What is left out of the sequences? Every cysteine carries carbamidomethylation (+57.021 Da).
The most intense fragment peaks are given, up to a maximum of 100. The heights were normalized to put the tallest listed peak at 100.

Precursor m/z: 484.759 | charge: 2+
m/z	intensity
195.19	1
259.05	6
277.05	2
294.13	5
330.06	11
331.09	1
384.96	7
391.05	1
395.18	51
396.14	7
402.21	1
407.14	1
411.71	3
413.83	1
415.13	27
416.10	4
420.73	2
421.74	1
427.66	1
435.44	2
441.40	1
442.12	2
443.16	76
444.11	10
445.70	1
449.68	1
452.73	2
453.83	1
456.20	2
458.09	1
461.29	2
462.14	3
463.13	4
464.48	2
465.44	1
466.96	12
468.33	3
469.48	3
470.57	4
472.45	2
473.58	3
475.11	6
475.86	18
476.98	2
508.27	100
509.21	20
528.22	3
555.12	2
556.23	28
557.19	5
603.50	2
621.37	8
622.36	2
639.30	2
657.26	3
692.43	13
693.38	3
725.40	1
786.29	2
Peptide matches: {"EM(+15.99)AIITFK": "99%"}
Mods: oxidation on M2
Formula: C44H73N9O13S
Bond coverage: 5 of 7
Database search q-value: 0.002
Protein: Cholera enterotoxin subunit B (ctxB, P01556)
Protein positions: 57-64
Precursor neutral mass: 967.503 Da
Fragment annotation:
- 259.05: b2-18
- 294.13: y2
- 330.06: b3-18
- 395.18: y3
- 396.14: y3 isotope
- 443.16: b4-18
- 444.11: b4-18 isotope
- 475.86: prec-18(2+)
- 508.27: y4
- 509.21: y4 isotope
- 556.23: b5-18
- 557.19: b5-18 isotope
- 621.37: y5
- 622.36: y5 isotope
- 657.26: b6-18
- 692.43: y6
- 693.38: y6 isotope

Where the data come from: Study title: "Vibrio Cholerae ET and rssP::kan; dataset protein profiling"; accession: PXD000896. The sample comes from Vibrio cholerae. Pooled culture supernatants (20 µg protein) run on 10% Bis-Tris gel, cut into ten segments, reduced, alkylated, trypsin-digested; nanoLC-MS/MS on NanoAcquity with LTQ Orbitrap Velos, data-dependent top-15 acquisition. Experimental condition: strain: N16961 (El Tor O1); material: culture supernatant; genotype: rssP::kan (rhombosortase VC1981 insertion mutant); medium: LB broth; fraction: gel segment 10. Enzymatic digestion was performed using trypsin. The measurements were made on LTQ Orbitrap Velos. Low-resolution MS/MS; allow 0.5 m/z on fragment masses.